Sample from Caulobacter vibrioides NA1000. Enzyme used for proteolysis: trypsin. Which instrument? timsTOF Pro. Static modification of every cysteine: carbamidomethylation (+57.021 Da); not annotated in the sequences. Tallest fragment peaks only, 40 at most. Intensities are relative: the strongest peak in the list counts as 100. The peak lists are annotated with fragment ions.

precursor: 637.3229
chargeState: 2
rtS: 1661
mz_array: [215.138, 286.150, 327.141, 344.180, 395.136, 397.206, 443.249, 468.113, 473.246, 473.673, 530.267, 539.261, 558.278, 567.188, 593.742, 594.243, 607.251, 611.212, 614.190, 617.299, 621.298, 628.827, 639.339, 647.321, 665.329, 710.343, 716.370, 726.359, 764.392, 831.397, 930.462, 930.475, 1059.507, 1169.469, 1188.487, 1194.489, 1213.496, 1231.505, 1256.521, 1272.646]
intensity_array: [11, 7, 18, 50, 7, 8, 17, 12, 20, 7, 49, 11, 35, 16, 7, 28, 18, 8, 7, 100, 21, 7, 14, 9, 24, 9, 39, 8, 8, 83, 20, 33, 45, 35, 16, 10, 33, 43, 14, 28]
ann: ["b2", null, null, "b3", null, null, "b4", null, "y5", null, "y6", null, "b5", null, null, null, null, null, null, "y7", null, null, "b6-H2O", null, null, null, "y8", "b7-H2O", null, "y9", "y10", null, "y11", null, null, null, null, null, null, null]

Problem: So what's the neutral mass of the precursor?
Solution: Applying (m/z − 1.00728) × 2 yields 1272.631 Da.

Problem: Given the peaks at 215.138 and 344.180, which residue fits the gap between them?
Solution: The interval measures 129.042 and matches glutamate (E), residue mass 129.043.

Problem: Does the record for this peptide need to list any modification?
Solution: Yes, deamidation on N5.

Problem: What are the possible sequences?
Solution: TLEVN[+0.9840]VSGPGSGR
Reliability: secure